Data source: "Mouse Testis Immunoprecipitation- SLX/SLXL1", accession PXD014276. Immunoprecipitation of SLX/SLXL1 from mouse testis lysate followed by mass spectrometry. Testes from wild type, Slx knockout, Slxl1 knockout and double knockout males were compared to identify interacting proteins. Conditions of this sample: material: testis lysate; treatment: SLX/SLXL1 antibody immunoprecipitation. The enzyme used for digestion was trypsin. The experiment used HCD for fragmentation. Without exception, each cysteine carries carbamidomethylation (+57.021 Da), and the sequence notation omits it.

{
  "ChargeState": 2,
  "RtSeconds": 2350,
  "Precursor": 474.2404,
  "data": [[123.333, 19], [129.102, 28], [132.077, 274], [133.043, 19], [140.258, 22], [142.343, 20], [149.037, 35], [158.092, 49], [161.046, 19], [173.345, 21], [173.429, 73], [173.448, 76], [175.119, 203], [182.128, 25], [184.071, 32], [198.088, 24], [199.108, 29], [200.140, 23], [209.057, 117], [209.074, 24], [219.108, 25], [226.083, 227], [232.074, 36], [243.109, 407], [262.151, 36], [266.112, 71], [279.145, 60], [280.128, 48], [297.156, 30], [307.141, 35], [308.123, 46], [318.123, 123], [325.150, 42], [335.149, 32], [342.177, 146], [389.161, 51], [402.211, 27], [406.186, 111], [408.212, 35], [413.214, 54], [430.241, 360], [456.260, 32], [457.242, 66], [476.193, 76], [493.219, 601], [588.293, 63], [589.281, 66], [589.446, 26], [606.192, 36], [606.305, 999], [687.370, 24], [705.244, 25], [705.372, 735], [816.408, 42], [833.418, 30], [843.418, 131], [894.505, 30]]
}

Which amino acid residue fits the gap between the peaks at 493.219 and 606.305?
It works out to 113.086, which fits leucine or isoleucine (L/I) (residue mass 113.084).

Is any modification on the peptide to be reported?
None.

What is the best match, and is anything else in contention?
NQVISACR - very high, 99%

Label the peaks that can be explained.
ion	m/z
y1 +R	175.119
y2 +C	335.149
y3 +A	406.186
y4 +S	493.219
y5 +I	606.305
y6 +V	705.372
b2 +NQ	243.109
b3 +V	342.177
y1-17	158.092
y2-17	318.123
y3-17	389.161
y4-17	476.193
y5-18	588.293
y5-17	589.281
y7-17	816.408
y7-18^2	408.212
b2-17	226.083
b3-17	325.150
internal AC	232.074
imm(C(cam))	133.043